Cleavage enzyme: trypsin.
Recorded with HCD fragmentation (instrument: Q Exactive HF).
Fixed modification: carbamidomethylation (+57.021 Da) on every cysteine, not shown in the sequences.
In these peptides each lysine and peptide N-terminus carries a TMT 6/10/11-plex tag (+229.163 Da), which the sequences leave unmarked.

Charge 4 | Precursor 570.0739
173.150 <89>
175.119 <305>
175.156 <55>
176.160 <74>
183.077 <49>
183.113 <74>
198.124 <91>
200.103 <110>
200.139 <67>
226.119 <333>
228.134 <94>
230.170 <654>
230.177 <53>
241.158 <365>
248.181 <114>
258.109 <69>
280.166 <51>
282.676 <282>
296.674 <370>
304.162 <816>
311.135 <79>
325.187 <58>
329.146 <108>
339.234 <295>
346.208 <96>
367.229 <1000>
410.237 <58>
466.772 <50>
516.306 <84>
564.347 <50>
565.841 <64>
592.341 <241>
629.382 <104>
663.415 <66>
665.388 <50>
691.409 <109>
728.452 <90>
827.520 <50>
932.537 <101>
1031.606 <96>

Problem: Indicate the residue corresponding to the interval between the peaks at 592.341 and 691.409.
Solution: The residue mass of valine (V) is 99.068, which matches the gap of 99.068.

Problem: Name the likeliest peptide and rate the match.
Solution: HPQVQEAQVVGVKDER (prob. 99%)

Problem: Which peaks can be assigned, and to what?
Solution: 175.119 [y1+]; 198.124 [int(PQ-CO)]; 200.103 [int(AQ)]; 200.139 [int(QV-CO)]; 226.119 [int(PQ)]; 228.134 [int(QV)]; 230.170 [intact tag]; 258.109 [int(QE)]; 296.674 [b3++]; 304.162 [y2+]; 311.135 [int(QEA-H2O)]; 325.187 [int(PQV)]; 329.146 [int(QEA)]; 339.234 [a1+]; 346.208 [b4++]; 367.229 [b1+]; 410.237 [b5++]; 466.772 [y6++]; 516.306 [y7++]; 564.347 [a3+]; 565.841 [y8++]; 592.341 [b3+]; 629.382 [int(GVKD)]; 663.415 [a4+]; 665.388 [y10++]; 691.409 [b4+]; 932.537 [y6+]; 1031.606 [y7+]

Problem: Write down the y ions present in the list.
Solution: y1, y2, y6, y7, y8 and y10.

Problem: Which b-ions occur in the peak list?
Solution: b1, b3, b4 and b5.

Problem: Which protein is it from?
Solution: Medium-chain acyl-CoA ligase ACSF2, mitochondrial (Acsf2, Q8VCW8), residues 532 to 547.